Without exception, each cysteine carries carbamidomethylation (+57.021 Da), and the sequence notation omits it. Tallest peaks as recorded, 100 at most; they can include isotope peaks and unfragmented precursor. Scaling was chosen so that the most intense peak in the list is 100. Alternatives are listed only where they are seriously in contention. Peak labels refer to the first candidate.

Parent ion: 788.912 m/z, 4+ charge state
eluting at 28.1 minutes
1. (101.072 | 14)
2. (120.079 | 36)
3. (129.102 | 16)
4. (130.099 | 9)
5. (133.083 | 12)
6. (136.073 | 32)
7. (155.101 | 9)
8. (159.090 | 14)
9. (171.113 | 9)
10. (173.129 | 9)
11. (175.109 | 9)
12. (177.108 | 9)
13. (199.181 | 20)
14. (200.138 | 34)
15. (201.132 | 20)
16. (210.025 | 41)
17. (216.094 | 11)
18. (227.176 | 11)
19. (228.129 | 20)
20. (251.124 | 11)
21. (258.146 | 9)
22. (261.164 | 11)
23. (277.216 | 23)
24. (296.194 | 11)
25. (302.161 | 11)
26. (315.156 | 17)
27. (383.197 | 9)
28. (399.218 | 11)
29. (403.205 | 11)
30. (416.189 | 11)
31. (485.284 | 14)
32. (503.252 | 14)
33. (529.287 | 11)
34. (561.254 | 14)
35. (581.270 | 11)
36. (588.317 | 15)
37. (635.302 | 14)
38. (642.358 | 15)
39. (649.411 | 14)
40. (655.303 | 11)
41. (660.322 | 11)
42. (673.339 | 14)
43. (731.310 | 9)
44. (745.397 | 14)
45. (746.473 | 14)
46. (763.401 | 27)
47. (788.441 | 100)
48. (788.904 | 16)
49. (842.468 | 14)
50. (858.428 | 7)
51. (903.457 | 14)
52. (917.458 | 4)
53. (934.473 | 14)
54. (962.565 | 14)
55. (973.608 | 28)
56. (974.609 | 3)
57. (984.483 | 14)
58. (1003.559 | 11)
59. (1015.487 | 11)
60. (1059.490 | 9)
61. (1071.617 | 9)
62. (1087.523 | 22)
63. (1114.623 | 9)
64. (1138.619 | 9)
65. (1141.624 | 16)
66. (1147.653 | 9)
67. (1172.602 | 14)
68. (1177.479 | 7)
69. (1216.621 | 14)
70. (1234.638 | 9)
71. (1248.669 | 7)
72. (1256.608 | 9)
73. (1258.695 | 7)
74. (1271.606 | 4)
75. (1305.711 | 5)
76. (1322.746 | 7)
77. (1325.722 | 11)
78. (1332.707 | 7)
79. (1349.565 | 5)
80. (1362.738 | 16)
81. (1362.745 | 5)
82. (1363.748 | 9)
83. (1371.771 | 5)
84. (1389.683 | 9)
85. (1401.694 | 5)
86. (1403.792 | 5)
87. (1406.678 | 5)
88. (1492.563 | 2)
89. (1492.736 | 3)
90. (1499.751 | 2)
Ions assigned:
- 649.411: y(5)
- 962.565: y(8) +EAI
- 1147.653: y(10) +GQ
- 1362.738: y(12) +SQ
- 763.401: y(13)^2 +Y
- 934.473: y(16)^2 +DNL
- 227.176: b(2) +II
- 642.358: b(6)
- 842.468: b(8) +SI
- 1172.602: b(11) +NTD
- 129.102: y(1)-H2O
- 258.146: y(2)-NH3
- 1258.695: y(11)-NH3
- 199.181: a(2)
- 101.072: imm. Q
- 120.079: imm. F
- 136.073: imm. Y
- 1363.748: y(12) 13C
Best candidate: IIGMLNSINTDIDNLYSQGQEAIKVFQK
Confidence: 0.90
Next best: none found
Modifications: none
Molecular formula: C139H226N36O45S
Calculated mass: 3151.6224 Da
Share of listed intensity explained: 24%
Bonds covered: 10 of 27
Neutral mass: 3151.619 Da

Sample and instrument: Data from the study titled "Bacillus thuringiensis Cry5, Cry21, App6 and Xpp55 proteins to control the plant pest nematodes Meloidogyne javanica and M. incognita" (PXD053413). Sampled organism(s): Bacillus thuringiensis. Protein (10 µg) reduced with DTT, alkylated with iodoacetamide, trypsin digested; nanoLC on C18 (7–40% acetonitrile, 20 min) with data-dependent acquisition on a TripleTOF 6600plus. The protein sample was treated with trypsin for digestion. Measured on TripleTOF 6600.